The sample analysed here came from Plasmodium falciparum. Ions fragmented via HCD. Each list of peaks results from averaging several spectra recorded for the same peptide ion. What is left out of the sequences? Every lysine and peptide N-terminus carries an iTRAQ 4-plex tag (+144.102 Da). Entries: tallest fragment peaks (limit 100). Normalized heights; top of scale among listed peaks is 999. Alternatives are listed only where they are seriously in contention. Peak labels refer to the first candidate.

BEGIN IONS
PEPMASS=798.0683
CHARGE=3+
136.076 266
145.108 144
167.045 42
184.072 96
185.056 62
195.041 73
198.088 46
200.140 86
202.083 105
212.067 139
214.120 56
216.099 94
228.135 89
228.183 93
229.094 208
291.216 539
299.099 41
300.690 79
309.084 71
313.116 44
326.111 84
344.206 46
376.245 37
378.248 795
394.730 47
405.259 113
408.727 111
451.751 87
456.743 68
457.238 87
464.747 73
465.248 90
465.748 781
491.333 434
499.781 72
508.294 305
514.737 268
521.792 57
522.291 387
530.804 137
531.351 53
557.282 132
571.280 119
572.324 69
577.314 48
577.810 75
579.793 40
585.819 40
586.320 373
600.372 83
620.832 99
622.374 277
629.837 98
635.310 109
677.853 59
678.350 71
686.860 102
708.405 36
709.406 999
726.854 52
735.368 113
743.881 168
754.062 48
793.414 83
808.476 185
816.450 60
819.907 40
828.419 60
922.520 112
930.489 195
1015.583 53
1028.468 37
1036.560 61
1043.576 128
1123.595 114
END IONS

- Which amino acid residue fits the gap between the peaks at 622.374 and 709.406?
  Between the peaks lies a gap of 87.032, matching serine (S), for which the residue mass is 87.032.

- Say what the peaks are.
  291.216: y1 +K
378.248: y2 +S
491.333: y3 +I
622.374: y4 +M
709.406: y5 +S
808.476: y6 +V
922.520: y7 +N
1036.560: y8 +N
1123.595: y9 +S
531.351: b2 +NK
1028.468: b6
514.737: b6++
571.280: b7++ +I
635.310: b8++ +Q
600.372: b3-H3PO4
300.690: b3-H3PO4++
344.206: b4-H3PO4++
816.450: b5-H3PO4
408.727: b5-H3PO4++
930.489: b6-H3PO4
465.748: b6-H3PO4++
1043.576: b7-H3PO4
522.291: b7-H3PO4++
586.320: b8-H3PO4++
629.837: b9-H3PO4++
686.860: b10-H3PO4++
743.881: b11-H3PO4++
793.414: b12-H3PO4++
184.072: int. SN-H2O
198.088: int. QS-H2O
200.140: int. NI-CO
202.083: int. SN
214.120: int. NV
216.099: int. QS
228.135: int. NI
229.094: int. NN
145.108: tag ion

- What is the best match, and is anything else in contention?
  NKS(ph)SENIQSNNVSMISK
ID confidence: probable, 90%
Other contenders: NKSS(ph)ENIQSNNVSMISK [unlikely, 10%]
The doubt is over which residue is modified.

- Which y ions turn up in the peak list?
  y1, y2, y3, y4, y5, y6, y7, y8 and y9.

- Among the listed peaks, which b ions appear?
  b2, b6, b7 and b8.